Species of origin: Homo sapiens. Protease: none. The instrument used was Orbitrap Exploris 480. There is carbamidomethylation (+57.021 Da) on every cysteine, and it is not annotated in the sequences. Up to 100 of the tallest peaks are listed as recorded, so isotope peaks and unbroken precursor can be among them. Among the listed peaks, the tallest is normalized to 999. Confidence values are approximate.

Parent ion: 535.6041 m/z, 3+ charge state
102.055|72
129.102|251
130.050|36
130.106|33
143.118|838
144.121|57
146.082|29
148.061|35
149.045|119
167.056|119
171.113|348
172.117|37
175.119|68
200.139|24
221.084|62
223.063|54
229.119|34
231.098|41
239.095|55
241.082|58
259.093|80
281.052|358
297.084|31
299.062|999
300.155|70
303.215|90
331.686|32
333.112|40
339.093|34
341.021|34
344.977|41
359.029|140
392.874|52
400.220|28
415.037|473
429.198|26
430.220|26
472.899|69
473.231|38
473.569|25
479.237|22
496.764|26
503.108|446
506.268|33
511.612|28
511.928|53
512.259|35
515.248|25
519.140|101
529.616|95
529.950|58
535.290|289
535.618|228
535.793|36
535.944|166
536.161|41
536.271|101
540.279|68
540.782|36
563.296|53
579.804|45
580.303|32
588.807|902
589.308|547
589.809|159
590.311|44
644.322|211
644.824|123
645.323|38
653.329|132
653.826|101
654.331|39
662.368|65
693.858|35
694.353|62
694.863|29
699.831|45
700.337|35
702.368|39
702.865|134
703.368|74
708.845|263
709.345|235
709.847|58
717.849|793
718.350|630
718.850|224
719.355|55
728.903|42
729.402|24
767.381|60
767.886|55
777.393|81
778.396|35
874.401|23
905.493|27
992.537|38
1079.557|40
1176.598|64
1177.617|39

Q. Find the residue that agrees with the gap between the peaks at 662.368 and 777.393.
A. The distance between the peaks is 115.025, which fits the residue mass of aspartate (D), 115.027.

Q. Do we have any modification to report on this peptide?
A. No.

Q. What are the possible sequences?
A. AVEEPSSKDVMEKR 0.99

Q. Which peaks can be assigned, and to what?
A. y1 = 175.119, y2 = 303.215, y4 = 563.296, y5 = 662.368, y5^2 = 331.686, y6 = 777.393, y7 = 905.493, y8^2 = 496.764, y9 = 1079.557, y9^2 = 540.279, y10 = 1176.598, y10^2 = 588.807, y11^2 = 653.329, y12^2 = 717.849, y13^2 = 767.381, y13^3 = 511.928, b2 = 171.113, b3 = 300.155, b4 = 429.198, y10-H2O^2 = 579.804, y11-H2O^2 = 644.322, y12-H2O^2 = 708.845, a2 = 143.118, VE internal = 229.119, EE-CO internal = 231.098, EE-H2O internal = 241.082, EE internal = 259.093, PSSK internal = 400.220, PSSKD internal = 515.248, imm(E) = 102.055, a2 13C = 144.121, b2 13C = 172.117, y13^3 13C = 512.259, y9^2 13C = 540.782, y10-H2O^2 13C = 580.303, y10^2 13C = 589.308, y10^2 13C2 = 589.809, y10^2 13C3 = 590.311, y11-H2O^2 13C = 644.824, y11-H2O^2 13C2 = 645.323, y11^2 13C = 653.826, y11^2 13C2 = 654.331, y12-H2O^2 13C = 709.345, y12-H2O^2 13C2 = 709.847, y12^2 13C = 718.350, y12^2 13C2 = 718.850, y12^2 13C3 = 719.355, y13^2 13C = 767.886, y6 13C = 778.396